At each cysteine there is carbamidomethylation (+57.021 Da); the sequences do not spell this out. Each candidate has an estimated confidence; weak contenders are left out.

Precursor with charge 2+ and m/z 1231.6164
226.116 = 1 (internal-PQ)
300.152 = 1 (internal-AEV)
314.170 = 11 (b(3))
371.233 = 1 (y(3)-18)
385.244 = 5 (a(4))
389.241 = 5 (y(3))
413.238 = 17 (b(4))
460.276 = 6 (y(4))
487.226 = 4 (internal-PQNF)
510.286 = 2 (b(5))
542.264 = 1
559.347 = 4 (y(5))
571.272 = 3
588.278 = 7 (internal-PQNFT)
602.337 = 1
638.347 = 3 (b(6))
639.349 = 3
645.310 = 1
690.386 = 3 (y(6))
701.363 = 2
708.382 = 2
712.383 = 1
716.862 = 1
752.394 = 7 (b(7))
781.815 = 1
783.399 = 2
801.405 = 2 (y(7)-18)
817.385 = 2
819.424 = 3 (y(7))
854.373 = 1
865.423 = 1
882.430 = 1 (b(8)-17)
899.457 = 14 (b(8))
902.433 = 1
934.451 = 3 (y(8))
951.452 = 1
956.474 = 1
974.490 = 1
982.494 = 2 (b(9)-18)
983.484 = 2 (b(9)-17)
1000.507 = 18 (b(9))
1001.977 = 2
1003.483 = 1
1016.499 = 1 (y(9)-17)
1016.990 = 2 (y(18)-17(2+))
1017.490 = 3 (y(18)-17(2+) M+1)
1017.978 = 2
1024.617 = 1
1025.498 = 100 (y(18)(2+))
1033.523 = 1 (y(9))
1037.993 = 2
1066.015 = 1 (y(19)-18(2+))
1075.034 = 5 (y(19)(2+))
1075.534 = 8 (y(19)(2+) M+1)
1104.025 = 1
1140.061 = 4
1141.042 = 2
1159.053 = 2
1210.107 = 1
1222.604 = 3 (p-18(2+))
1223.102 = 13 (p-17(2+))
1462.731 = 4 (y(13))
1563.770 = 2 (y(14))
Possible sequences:
#1 IAEVPQNFTPNAFVDEMVAELK (confident, 99%)
Modifications: none
Elemental formula: C111H172N26O35S
Mass error: -0.7 ppm
Intensity explained: 85%
Backbone bonds with an ion: 14 of 21
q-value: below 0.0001
Source protein: GMP synthase [glutamine-hydrolyzing] (guaA, A0A1G5E7M4)
Protein positions: 187-208

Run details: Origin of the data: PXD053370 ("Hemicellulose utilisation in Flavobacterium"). Species sampled: Flavobacterium sp. F52. Recorded for this sample: strain: DSM2064 (UW101); material: whole cells; medium: minimal A medium with xyloglucan. The proteins were cleaved with trypsin. Mass spectrometer used: Orbitrap Fusion.